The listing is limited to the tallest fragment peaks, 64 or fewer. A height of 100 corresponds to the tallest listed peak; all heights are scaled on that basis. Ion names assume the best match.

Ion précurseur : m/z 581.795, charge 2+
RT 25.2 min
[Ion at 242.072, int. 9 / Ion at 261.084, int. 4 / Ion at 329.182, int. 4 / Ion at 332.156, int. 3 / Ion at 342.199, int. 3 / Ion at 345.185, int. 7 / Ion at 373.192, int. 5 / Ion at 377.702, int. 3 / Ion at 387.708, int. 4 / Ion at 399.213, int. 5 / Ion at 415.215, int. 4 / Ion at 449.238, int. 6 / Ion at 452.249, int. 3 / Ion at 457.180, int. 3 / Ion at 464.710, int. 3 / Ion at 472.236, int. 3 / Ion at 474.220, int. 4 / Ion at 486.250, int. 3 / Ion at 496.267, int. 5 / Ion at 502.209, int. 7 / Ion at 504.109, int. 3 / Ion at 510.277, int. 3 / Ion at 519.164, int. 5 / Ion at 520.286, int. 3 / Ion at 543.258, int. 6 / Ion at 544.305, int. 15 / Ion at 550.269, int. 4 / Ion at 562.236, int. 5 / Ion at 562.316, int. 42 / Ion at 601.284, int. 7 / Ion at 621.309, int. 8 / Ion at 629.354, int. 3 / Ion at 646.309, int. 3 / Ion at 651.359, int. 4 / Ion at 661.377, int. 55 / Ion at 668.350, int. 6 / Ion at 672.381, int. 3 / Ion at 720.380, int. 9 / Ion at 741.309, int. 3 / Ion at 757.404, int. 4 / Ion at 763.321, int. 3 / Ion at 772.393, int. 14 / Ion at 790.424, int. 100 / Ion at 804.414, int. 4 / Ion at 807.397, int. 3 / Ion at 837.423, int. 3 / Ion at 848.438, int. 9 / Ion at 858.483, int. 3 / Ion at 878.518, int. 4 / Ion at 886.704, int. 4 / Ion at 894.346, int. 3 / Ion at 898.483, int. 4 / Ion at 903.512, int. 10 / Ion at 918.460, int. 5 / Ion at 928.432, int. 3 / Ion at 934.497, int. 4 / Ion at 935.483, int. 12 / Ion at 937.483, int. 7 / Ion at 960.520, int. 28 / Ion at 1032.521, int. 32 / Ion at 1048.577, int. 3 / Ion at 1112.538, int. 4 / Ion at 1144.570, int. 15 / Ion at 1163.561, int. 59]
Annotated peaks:
y4: 449.238
y5 +L: 562.316
y6 +V: 661.377
y7 +E: 790.424
y8 +L: 903.512
y8++: 452.249
y9 +G: 960.520
b5: 502.209
b6 +V: 601.284
y5-H2O: 544.305
b3-H2O: 242.072
internal-LTN: 329.182
internal-LEV: 342.199
Possible peptides:
#1 DSGLEVLTNSK [very high]
Molecular formula: C48H83N13O20
Matched intensity: 47%
Bonds covered: 6 of 10
Measured neutral mass: 1161.575 Da

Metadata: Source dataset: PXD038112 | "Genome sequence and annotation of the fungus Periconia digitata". Sample from Periconia digitata. Experimental condition: strain: Y3 (CNCM I-4278); material: mycelium. The proteins underwent trypsin digestion. Instrument for these spectra: timsTOF Pro.